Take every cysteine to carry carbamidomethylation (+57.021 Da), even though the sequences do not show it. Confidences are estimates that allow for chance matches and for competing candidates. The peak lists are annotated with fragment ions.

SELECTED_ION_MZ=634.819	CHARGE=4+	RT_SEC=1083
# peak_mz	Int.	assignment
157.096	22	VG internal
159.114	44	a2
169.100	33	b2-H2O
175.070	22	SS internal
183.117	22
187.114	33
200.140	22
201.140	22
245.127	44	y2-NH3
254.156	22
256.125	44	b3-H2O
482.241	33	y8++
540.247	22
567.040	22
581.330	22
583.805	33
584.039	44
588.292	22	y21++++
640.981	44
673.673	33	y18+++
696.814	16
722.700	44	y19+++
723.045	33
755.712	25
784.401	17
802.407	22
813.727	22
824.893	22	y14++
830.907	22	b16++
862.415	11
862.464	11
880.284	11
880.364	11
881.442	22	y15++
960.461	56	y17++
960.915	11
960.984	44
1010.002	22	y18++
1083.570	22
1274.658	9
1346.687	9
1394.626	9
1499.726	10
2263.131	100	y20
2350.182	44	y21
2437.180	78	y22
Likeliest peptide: VSSPFVGTLEKPSEDSESRIESR
Confidence in the match: fairly high, 90%
Mods: none; Elemental formula: C107H174N30O41; Theoretical neutral mass: 2535.2453 Da; Intensity explained: 54%; Bonds covered: 10 of 22; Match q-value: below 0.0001

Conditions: Experimental condition: organism: Schwanniomyces etchellsii; strain: CECT 11406; material: yeast cells. Peptides were generated by digestion with trypsin. MS used: TripleTOF 6600+.